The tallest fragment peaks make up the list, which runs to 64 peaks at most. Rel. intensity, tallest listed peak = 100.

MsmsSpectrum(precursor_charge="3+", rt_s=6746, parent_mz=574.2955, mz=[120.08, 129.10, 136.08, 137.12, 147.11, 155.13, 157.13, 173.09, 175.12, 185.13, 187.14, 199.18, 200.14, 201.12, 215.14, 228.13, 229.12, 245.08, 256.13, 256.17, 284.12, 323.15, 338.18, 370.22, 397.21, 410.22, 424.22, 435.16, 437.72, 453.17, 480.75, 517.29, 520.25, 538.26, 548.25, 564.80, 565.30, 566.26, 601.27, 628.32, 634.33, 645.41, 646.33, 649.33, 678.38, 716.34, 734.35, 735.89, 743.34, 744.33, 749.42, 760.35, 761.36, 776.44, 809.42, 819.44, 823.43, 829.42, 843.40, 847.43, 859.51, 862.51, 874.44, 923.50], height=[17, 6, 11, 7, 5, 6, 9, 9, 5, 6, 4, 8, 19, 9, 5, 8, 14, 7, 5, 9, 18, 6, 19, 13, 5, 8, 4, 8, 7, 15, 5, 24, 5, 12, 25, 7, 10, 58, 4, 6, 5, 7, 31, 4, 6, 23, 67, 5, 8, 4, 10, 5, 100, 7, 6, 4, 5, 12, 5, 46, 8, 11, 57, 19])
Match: EADHIPAILDEFNTK(+8)
Match probability: 99%
Runners-up: -
Mods: a heavy SILAC label on K15; Theoretical neutral mass: 1719.8559 Da; Mass error: +5.1 ppm; Bond coverage: 10 of 14; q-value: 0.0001; Species: Drosophila melanogaster
Assignments:
155.13 y1 +K(+8)
256.17 y2 +T
370.22 y3 +N
517.29 y4 +F
646.33 y5 +E
761.36 y6 +D
874.44 y7 +L
437.72 y7++
453.17 b4
566.26 b5 +I
734.35 b7 +PA
847.43 b8 +I
424.22 b8++
137.12 y1-H2O
628.32 y5-H2O
743.34 y6-H2O
744.33 y6-NH3
435.16 b4-H2O
548.25 b5-H2O
323.15 b6-H2O++
716.34 b7-H2O
829.42 b8-H2O
173.09 a2
538.26 a5
819.44 a8
157.13 internal-AI-CO
185.13 internal-AI
201.12 internal-LD-CO
229.12 internal-LD
245.08 internal-DE
120.08 imm F

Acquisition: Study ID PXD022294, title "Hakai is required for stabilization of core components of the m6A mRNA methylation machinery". The biological source of the sample is Drosophila melanogaster. Recorded for this sample: strain: S2R+; material: cells; silac mix: Hakai knockdown (heavy) vs lacZ control knockdown (light), forward. Protease used: trypsin. Acquisition: HCD on Q Exactive Plus.